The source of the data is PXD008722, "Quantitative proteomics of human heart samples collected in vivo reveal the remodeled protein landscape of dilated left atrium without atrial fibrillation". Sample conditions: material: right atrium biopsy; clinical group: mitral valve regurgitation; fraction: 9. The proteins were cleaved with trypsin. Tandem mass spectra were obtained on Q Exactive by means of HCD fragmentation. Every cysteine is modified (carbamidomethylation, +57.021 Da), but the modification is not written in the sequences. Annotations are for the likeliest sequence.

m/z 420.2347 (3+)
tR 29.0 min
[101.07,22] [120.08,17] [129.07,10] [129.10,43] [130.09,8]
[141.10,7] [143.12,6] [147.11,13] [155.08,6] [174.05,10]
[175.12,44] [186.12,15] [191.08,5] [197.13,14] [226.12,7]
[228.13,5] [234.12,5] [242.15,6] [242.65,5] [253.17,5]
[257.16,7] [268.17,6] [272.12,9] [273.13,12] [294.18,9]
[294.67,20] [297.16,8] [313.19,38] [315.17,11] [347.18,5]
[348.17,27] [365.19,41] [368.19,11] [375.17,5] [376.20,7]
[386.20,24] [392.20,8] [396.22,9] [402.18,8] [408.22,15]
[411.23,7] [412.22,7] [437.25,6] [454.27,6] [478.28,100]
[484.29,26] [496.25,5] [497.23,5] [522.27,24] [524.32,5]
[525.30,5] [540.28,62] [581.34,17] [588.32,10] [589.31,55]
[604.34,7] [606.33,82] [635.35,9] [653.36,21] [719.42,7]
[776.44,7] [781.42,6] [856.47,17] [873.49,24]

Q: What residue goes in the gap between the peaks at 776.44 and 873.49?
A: The match is proline (P): gap 97.05, residue mass 97.05.

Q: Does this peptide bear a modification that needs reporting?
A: Yes. Modification(s): oxidation to kynurenine on W10.

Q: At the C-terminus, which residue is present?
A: Arginine, symbol R.

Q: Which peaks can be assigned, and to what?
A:
101.07 a2+
120.08 b3-H2O++
129.07 b2+
155.08 PG internal
175.12 y1+
186.12 GK internal
242.15 LQ internal
257.16 b3+
268.17 PGL internal
297.16 GKE-H2O internal
315.17 GKE internal
347.18 y2-H2O+
348.17 y2-NH3+
365.19 y2+
368.19 b4-H2O+
386.20 b4+
396.22 PGLQ internal
412.22 GKEP internal
437.25 y7++
478.28 y3+
522.27 b6-H2O+
540.28 b6+
588.32 y4-H2O+
589.31 y4-NH3+
606.33 y4+
635.35 b7-H2O+
653.36 b7+
719.42 y5+
776.44 y6+
781.42 b8+
856.47 y7-NH3+
873.49 y7+

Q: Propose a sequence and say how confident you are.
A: AGKEPGLQIW(kyn)R, probability 90%